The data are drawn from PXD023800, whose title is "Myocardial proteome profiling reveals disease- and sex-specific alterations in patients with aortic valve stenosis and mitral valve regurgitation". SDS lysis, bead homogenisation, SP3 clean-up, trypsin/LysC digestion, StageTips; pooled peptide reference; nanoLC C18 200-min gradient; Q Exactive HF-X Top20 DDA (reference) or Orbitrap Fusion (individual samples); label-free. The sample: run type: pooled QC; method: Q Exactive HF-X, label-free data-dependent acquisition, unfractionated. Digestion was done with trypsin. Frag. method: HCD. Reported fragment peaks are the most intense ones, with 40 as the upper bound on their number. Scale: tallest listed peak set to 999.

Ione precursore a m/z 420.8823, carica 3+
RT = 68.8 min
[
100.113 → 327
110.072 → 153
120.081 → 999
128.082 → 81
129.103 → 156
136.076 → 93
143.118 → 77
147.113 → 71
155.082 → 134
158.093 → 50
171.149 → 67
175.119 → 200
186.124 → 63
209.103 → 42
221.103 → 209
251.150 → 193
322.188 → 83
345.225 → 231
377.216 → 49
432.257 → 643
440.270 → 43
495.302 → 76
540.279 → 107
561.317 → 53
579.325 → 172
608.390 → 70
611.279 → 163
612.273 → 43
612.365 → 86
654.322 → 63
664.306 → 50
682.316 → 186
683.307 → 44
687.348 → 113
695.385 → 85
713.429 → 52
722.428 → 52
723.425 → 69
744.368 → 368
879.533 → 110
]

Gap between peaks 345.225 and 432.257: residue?
Here the gap is 87.032, a match for serine (S) with its residue mass of 87.032.

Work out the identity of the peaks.
110.072  Imm-H
120.081  Imm-F
158.093  y1-NH3
175.119  y1
209.103  internal-HA
251.150  b2
322.188  b3
345.225  y3
432.257  y4
561.317  y5-H2O
579.325  y5
611.279  b6
654.322  a7
664.306  b7-H2O
682.316  b7

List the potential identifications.
LHASSDAFSGLR
Reliability: 0.99

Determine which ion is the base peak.
m/z: 120.081 | Ion: Imm-F | Description: the immonium ion of phenylalanine

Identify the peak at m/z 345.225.
m/z 345.225 represents y3, namely the last 3 residues (GLR), charge 1+.

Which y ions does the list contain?
y1, y3, y4 and y5.

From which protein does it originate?
Coiled-coil domain-containing protein 141 (CCDC141, Q6ZP82), residues 1362 to 1373.